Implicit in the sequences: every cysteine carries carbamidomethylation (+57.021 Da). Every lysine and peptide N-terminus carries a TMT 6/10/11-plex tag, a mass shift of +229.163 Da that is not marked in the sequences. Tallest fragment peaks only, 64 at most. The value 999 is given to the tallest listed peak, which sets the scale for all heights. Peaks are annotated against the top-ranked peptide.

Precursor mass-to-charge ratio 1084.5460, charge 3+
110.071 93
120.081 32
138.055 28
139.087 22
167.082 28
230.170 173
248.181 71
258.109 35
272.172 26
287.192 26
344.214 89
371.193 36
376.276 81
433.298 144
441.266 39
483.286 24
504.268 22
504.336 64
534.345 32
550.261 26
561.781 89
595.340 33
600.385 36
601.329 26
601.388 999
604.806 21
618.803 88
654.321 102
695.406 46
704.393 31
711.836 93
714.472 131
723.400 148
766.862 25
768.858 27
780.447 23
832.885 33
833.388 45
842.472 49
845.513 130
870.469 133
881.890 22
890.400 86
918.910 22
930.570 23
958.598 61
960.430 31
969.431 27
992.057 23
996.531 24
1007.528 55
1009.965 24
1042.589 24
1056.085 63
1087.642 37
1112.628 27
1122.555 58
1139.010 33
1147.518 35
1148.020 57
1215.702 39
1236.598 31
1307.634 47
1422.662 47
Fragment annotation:
272.172	y2
845.513	y5
958.598	y6
1422.662	b7
711.836	b7^2
120.081	immonium F
230.170	whole tag
Leading candidate: DKFS[Phospho]PT[Phospho]QDRPESSTVLKDTPR (prob. 20%); DKFS[Phospho]PTQDRPES[Phospho]STVLKDTPR (prob. 20%); DKFS[Phospho]PTQDRPESS[Phospho]TVLKDTPR (prob. 20%); DKFS[Phospho]PTQDRPESST[Phospho]VLKDTPR (prob. 5%)
Too few site-determining ions to place the modification firmly.
Neutral mass: 3250.616 Da

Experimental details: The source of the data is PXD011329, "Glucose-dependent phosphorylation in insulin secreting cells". Sampled organism(s): Rattus norvegicus. Sample details: strain: INS-1E; material: cell lysate; medium: Krebs-Ringer bicarbonate HEPES buffer; extract: TiO2 phosphopeptide-enriched; multiplexed conditions: high glucose 16.7 mM and low glucose 2.5 mM at 5, 30 and 60 min. Proteolysis was carried out with trypsin. Acquired on LTQ Orbitrap Elite.